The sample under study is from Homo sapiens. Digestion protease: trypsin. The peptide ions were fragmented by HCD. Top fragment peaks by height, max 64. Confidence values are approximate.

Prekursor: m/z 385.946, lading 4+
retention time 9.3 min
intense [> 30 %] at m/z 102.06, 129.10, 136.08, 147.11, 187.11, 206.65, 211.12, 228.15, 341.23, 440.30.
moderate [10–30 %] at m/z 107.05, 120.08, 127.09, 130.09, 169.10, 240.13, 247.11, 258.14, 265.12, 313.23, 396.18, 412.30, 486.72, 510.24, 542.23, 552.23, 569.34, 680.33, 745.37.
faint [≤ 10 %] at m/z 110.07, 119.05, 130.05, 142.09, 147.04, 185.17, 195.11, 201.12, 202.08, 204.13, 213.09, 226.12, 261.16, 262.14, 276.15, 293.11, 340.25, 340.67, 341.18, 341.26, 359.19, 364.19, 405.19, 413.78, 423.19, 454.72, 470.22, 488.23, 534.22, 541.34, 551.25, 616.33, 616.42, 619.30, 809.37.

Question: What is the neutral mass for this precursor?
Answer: From (m/z − 1.00728) × 4 we get 1539.755 Da.

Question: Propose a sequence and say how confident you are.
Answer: ARIVEYEKEM(ox)EK
Confidence: firm
Other candidates: none

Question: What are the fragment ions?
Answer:
136.08,Imm-Y
129.10,y1-H2O
228.15,b2
341.23,b3
211.12,b2-NH3
440.30,b4
102.06,Imm-E
147.11,y1
313.23,a3
130.09,y1-NH3
265.12,internal-EY-CO
542.23,y8-H2O^2+
486.72,y7^2+
412.30,a4
396.18,y6-H2O^2+
552.23,y4
680.33,y5
569.34,b5
258.14,y2-H2O
745.37,y6-CH4SO
616.33,y5-CH4SO
359.19,y3-CH4SO
809.37,y6
423.19,y3
454.72,y7-CH4SO^2+
488.23,y4-CH4SO
276.15,y2
293.11,internal-EY
541.34,a5
405.19,y6^2+
551.25,y8^2+
534.22,y4-H2O
340.67,y5^2+

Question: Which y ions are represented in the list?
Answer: y1, y2, y3, y4, y5, y6, y7 and y8.

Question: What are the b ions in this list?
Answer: b2, b3, b4 and b5.

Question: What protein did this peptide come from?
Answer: ATP synthase peripheral stalk subunit d, mitochondrial (ATP5PD, O75947), residues 110 to 121.